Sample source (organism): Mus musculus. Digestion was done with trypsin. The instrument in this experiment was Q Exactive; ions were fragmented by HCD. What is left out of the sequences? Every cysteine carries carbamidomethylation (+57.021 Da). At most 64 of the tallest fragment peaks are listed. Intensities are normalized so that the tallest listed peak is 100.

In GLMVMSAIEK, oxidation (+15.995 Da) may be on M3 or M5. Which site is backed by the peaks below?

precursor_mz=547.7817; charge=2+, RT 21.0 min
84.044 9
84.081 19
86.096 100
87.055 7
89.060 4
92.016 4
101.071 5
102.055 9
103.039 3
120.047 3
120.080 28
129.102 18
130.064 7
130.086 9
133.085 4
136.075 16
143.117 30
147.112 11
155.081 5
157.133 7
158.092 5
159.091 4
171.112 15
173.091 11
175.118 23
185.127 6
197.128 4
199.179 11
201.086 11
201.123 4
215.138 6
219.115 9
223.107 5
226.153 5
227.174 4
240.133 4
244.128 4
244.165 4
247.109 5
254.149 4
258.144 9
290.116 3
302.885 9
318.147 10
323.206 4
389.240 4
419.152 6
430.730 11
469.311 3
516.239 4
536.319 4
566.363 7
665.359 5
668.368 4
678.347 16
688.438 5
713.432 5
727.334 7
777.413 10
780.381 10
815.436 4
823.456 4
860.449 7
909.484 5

So it is M3: GLM[+15.9949]VMSAIEK. The modification must be on M3, not on M5, to fit b3 at 318.147, y6 at 678.347 and y7 at 777.413.

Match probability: 0.99
Assignments: imm(E-18) at 84.044, imm(K-17) at 84.081, imm(L/I) at 86.096, imm(E) at 102.055, y1-18 at 129.102, y1-17 at 130.086, a2 at 143.117, y1 at 147.112, b2 at 171.112, b3-64 at 254.149, y2-18 at 258.144, int(MSA) at 290.116, b3 at 318.147, y3 at 389.240, y6 at 678.347, y7 at 777.413, y8-64 at 860.449